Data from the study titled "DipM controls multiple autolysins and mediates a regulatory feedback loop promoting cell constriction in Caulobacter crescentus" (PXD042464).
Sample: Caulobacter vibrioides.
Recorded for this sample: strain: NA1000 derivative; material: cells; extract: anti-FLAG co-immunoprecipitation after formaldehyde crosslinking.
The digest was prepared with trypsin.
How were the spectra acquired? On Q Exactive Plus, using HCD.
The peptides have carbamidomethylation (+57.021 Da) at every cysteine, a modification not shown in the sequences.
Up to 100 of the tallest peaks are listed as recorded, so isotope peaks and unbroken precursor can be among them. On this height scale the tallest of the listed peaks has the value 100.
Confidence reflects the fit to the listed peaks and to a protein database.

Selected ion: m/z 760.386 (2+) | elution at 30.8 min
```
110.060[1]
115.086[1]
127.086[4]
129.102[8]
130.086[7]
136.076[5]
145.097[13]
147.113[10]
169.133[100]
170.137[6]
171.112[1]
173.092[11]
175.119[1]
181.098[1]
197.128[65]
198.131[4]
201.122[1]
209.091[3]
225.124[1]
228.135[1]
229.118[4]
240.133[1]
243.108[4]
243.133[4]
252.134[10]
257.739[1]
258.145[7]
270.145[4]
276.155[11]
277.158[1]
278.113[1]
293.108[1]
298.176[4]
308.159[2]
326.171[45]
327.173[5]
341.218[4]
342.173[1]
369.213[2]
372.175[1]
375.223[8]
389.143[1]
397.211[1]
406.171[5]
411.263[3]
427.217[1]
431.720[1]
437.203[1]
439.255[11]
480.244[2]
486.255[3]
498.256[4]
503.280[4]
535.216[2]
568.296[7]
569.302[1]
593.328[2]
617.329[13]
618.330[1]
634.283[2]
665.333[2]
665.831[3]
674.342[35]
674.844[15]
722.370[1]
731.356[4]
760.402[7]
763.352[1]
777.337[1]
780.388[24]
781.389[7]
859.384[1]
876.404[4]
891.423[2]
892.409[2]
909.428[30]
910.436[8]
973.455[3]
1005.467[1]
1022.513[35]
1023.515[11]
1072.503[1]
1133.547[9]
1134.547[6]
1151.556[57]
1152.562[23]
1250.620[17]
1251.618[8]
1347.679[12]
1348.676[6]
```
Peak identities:
y1-18	129.102
y1-17	130.086
Imm-Y	136.076
a2	145.097
y1	147.113
int PV-28	169.133
int PV-28 M+1	170.137
b2	173.092
int PV	197.128
int PV M+1	198.131
int VE-28	201.122
int EL-18	225.124
int QV	228.135
int VE	229.118
int NQ	243.108
int EL	243.133
b3-18	252.134
y2-18	258.145
b3	270.145
y2	276.155
y2 M+1	277.158
int YN	278.113
int TPV	298.176
int PVE-18	308.159
int PVE	326.171
int PVE M+1	327.173
a4	341.218
b4	369.213
int ELE	372.175
y3	375.223
int YNQ	406.171
int TPVE	427.217
int PVEL	439.255
b5-18	480.244
y4-17	486.255
b5	498.256
y4	503.280
int EYNQ	535.216
int PVELE	568.296
int PVELE M+1	569.302
b6-18	593.328
y5	617.329
y5 M+1	618.330
y11-18^2	665.333
y11-17^2	665.831
y11^2	674.342
y11^2 M+1	674.844
b7-18	722.370
int PVELEY	731.356
y6	780.388
y6 M+1	781.389
y7-18	891.423
y7-17	892.409
y7	909.428
y7 M+1	910.436
y8	1022.513
y8 M+1	1023.515
y9-18	1133.547
y9-18 M+1	1134.547
y9	1151.556
y9 M+1	1152.562
y10	1250.620
y10 M+1	1251.618
y11	1347.679
y11 M+1	1348.676
Possible sequences: {"ATPVELEYNQVEK": "very strong"}
PTMs: none | Monoisotopic mass: 1518.7566 Da | Cleavages seen: 11 of 12 | Neutral mass: 1518.757 Da | Order not fixed by the main ion series: A1-T2